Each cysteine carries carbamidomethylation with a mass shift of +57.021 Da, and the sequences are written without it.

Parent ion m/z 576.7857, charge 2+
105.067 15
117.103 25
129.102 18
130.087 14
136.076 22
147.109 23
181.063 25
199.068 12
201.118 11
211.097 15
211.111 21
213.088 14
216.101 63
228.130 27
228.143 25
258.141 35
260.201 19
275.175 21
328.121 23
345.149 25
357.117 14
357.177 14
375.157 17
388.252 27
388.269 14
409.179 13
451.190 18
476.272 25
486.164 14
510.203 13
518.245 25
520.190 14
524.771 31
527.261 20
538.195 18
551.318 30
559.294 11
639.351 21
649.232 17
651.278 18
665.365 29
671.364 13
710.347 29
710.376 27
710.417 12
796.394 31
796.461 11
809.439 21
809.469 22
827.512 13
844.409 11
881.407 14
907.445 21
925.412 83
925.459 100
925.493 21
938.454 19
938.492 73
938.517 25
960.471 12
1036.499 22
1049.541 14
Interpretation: VQEMNYIQK
How sure: 99%
Mods: none; Calculated mass: 1151.5645 Da; Explained intensity: 33%; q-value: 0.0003; Precursor neutral mass: 1151.557 Da; Residues the ladder does not order: Q8-K9
Matched peaks:
* 129.102 = y1-H2O
* 130.087 = y1-NH3
* 136.076 = Imm-Y
* 211.111 = b2-NH3
* 228.130 = b2
* 258.141 = y2-NH3
* 275.175 = y2
* 357.177 = b3
* 388.252 = y3
* 518.245 = y8-H2O++
* 527.261 = y8++
* 538.195 = internal EMNY
* 551.318 = y4
* 665.365 = y5
* 796.394 = y6
* 907.445 = y7-H2O
* 925.459 = y7

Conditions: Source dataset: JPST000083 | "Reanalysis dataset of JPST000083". This sample is of Homo sapiens origin. Sample conditions: strain: 414C2 induced pluripotent stem cell line; material: cells. Protein digestion was performed with trypsin. MS instrument: TripleTOF 5600.